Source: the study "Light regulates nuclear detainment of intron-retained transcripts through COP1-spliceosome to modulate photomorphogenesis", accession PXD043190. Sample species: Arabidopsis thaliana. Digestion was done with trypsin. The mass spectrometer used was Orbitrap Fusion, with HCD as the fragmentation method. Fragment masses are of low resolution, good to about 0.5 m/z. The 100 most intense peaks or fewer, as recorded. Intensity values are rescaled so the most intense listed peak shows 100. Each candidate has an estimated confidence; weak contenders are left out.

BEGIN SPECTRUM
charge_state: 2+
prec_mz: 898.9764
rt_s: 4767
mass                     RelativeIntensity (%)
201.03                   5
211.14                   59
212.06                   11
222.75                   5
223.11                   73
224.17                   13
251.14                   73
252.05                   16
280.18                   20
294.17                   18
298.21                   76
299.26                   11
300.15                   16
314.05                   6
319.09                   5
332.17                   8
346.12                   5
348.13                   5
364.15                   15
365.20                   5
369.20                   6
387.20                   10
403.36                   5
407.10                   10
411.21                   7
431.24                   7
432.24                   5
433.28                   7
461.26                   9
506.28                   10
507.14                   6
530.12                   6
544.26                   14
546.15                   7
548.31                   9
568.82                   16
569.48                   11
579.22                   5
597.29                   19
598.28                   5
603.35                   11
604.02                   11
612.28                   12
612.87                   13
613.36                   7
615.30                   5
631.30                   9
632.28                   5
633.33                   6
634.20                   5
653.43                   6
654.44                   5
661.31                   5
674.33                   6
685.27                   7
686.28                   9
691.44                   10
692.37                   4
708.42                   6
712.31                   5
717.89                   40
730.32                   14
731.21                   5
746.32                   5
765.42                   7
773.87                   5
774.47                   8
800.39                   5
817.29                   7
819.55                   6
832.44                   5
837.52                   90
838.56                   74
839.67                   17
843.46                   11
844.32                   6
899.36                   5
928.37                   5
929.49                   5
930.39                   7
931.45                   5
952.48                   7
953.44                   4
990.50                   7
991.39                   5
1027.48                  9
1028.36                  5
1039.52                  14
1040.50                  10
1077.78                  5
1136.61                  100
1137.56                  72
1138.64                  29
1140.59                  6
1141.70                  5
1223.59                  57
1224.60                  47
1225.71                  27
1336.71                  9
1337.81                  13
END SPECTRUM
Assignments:
294.17 → y2
506.28 → y4
653.43 → y5
837.52 → y7
952.48 → y8
1136.61 → y10
568.82 → y10^2
1223.59 → y11
612.28 → y11^2
1336.71 → y12
717.89 → y13^2
773.87 → y14^2
251.14 → b2
364.15 → b3
461.26 → b4
661.31 → b6
819.55 → y7-18
603.35 → y11-18^2
346.12 → b3-18
223.11 → a2
433.28 → a4
633.33 → a6
730.32 → a7
1039.52 → y9 or b10-18
365.20 → b3 13C
953.44 → y8 13C
1137.56 → y10 13C
1224.60 → y11 13C
Best hit: SYLPLSPSDPSFVLFK (0.99)
Mods: none | Formula: C87H129N17O24 | Calculated mass: 1795.9396 Da | Mass error: -0.8 ppm | Explained intensity: 48% | Cleavages seen: 10 of 15 | Source protein: PsbP domain-containing protein 6, chloroplastic (PPD6, Q9LXX5) | Protein's organism: Arabidopsis thaliana | Termini: one end was not made by the enzyme